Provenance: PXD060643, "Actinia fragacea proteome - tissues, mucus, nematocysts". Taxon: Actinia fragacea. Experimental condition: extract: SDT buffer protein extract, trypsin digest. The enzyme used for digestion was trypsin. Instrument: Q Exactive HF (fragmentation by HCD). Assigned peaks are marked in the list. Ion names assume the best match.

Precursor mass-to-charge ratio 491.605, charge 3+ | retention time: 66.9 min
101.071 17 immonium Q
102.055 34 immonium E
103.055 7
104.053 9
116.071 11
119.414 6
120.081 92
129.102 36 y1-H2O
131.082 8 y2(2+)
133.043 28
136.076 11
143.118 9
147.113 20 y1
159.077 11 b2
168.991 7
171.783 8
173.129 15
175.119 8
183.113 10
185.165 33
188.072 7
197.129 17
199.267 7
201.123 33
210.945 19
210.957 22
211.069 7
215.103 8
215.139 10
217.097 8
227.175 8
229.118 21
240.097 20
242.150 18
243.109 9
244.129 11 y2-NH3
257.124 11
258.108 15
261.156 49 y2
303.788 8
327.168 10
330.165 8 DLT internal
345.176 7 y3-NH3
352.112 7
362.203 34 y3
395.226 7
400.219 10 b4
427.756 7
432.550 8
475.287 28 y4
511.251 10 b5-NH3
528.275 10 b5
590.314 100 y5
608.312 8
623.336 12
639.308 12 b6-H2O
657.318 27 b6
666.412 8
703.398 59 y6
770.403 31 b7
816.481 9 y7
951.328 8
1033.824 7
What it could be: {"ASLQQEILDLTNK": "secure, 99%"}
Modified residues: none; Elemental formula: C63H109N17O23; Monoisotopic mass: 1471.7882 Da; Backbone bonds with an ion: 10 of 12; Observed mass: 1471.793 Da; Order taken from the database: A1-S2, L3-Q4